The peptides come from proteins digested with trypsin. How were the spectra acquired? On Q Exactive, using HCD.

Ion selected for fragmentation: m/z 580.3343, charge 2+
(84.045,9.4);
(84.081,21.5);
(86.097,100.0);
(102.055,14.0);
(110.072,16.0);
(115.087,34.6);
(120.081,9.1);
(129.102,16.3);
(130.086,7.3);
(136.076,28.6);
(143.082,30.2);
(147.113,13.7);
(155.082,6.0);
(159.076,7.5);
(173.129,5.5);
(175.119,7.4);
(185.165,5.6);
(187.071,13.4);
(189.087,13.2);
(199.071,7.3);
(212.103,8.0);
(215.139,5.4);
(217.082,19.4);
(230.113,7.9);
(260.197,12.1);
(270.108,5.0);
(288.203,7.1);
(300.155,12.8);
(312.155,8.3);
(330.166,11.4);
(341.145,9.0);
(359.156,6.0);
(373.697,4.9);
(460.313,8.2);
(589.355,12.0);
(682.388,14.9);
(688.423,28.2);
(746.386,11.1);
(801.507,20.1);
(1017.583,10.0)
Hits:
1. AASEIVETVLK [0.99]
Elemental formula: C51H90N12O18
Precursor mass error: +3.8 ppm
Cleavages seen: 8 of 10
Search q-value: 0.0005
From protein: Single cache domain-containing protein (Cthe_3062, A3DJX9)
Protein's organism: Acetivibrio thermocellus
Neutral mass: 1158.654 Da
Order not fixed by the main ion series: T8-V9
Interpreted peaks: 84.045 (imm(E-H2O)), 84.081 (imm(K-NH3)), 86.097 (imm(L/I)), 102.055 (imm(E)), 115.087 (a(2)), 129.102 (y(1)-H2O), 130.086 (y(1)-NH3), 143.082 (b(2)), 147.113 (y(1)), 159.076 (AS internal), 189.087 (SE-CO internal), 199.071 (SE-H2O internal), 212.103 (b(3)-H2O), 217.082 (SE internal), 230.113 (b(3)), 260.197 (y(2)), 312.155 (SEI-H2O internal), 330.166 (SEI internal), 341.145 (b(4)-H2O), 359.156 (b(4)), 460.313 (y(4)), 589.355 (y(5)), 688.423 (y(6)), 801.507 (y(7)), 1017.583 (y(9))